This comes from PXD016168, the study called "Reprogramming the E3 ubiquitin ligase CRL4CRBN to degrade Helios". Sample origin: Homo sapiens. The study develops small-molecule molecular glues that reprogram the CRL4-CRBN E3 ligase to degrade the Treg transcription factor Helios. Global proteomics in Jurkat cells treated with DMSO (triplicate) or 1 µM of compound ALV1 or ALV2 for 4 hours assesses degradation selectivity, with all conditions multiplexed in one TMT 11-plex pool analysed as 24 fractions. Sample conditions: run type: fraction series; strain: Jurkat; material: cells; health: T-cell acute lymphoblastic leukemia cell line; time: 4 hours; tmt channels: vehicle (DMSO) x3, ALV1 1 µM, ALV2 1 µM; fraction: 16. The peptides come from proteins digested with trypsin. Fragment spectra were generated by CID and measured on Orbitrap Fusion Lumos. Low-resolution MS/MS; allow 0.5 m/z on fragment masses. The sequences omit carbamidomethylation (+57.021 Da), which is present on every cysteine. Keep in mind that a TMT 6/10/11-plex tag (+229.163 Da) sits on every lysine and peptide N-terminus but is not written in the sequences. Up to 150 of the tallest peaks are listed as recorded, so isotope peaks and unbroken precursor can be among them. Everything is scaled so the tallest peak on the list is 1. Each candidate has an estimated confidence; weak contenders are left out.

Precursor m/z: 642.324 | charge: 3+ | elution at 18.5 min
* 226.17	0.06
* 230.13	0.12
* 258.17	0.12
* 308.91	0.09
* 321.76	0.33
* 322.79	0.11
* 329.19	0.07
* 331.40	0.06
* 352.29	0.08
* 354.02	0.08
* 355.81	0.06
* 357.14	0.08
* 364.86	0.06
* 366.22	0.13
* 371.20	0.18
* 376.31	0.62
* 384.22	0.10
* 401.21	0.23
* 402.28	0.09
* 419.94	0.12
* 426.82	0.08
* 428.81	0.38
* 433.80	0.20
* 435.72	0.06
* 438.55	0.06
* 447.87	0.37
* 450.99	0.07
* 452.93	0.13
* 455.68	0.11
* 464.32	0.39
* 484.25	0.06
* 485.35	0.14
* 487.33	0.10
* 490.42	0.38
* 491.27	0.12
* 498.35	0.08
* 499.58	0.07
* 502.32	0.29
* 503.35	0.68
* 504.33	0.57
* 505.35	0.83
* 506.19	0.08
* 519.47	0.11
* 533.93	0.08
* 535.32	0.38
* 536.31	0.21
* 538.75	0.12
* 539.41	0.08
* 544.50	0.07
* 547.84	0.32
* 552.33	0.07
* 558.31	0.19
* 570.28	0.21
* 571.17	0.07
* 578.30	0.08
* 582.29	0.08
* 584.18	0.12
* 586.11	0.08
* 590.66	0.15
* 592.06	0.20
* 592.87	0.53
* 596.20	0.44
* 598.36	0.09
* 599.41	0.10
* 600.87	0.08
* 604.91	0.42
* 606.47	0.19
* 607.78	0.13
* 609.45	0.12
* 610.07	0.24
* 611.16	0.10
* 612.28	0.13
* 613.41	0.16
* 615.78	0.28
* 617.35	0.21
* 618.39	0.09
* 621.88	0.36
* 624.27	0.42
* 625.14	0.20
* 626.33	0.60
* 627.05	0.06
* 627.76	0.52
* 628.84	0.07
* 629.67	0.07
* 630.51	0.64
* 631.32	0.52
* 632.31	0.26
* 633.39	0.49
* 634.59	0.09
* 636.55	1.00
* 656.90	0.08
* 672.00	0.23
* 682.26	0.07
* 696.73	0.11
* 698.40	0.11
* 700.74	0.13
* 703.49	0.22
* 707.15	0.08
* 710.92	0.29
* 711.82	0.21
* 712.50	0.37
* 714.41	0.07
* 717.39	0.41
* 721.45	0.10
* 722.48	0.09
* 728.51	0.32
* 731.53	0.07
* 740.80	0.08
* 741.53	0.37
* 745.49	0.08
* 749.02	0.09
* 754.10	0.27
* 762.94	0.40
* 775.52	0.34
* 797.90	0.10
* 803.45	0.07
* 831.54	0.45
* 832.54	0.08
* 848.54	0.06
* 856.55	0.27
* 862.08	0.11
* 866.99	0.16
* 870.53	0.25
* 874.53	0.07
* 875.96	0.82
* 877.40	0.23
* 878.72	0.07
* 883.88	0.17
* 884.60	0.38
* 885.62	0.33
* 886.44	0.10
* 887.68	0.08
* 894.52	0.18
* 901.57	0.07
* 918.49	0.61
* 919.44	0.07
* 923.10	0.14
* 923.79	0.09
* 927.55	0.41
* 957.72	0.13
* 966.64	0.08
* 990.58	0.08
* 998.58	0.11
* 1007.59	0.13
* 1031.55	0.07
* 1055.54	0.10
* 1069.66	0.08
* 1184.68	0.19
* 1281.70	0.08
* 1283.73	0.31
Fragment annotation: 384.22 = y(3)-NH3; 401.21 = y(3); 447.87 = b(5)++; 484.25 = y(4)-H2O; 485.35 = y(4)-NH3; 487.33 = a(2); 498.35 = b(2)-NH3; 502.32 = y(4); 547.84 = b(7)++; 604.91 = b(8)++; 613.41 = y(5)-NH3; 630.51 = y(5); 636.55 = precursor-H2O+++; 703.49 = b(10)-H2O++ or a(4); 712.50 = b(10)++; 714.41 = b(4)-NH3; 717.39 = y(6); 731.53 = b(4); 762.94 = b(11)++; 831.54 = y(7); 832.54 = y(7) 13C; 875.96 = b(13)++; 894.52 = b(5); 918.49 = y(8); 919.44 = y(8) 13C; 990.58 = b(6)-NH3; 1007.59 = b(6); 1031.55 = y(9); 1281.70 = y(11)
Candidate: REESYLSNSQTPER
Estimated probability: 0.99
PTMs: only the fixed ones
Formula: C77[13C]4H130N23[15N]O30
Monoisotopic mass: 1923.9489 Da
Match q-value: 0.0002
Protein's organism: Homo sapiens
Observed mass: 1923.950 Da
Stretches of unproven order: R1-E3, P12-E13